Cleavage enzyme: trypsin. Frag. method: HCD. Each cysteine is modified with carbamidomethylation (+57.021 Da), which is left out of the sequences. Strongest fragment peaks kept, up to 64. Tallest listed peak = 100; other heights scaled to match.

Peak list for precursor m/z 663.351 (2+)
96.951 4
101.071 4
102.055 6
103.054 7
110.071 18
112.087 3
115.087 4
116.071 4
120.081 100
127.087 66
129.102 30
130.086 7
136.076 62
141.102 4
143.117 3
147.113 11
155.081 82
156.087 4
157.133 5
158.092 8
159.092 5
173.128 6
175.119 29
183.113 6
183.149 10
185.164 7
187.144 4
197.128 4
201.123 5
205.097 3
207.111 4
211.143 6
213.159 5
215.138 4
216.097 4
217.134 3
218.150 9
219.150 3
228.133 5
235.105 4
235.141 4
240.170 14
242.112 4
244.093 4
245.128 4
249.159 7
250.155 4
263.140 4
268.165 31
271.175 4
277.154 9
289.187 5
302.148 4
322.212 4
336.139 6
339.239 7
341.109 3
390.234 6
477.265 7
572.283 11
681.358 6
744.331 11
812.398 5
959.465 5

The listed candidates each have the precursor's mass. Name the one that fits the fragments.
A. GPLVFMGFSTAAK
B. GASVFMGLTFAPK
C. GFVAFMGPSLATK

A; GPLVFMGFSTAAK.

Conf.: very strong
Assigned peaks:
- 147.113: y1
- 218.150: y2
- 289.187: y3
- 390.234: y4
- 477.265: y5
- 681.358: y7
- 812.398: y8
- 959.465: y9
- 155.081: b2
- 268.165: b3
- 129.102: y1-H2O
- 130.086: y1-NH3
- 201.123: y2-NH3
- 271.175: y3-H2O
- 250.155: b3-H2O
- 127.087: a2
- 240.170: a3
- 183.149: internal PL-CO
- 185.164: internal LV-CO
- 205.097: internal GF
- 211.143: internal PL
- 213.159: internal LV
- 336.139: internal FMG
- 120.081: imm(F)
- 156.087: b2 isotope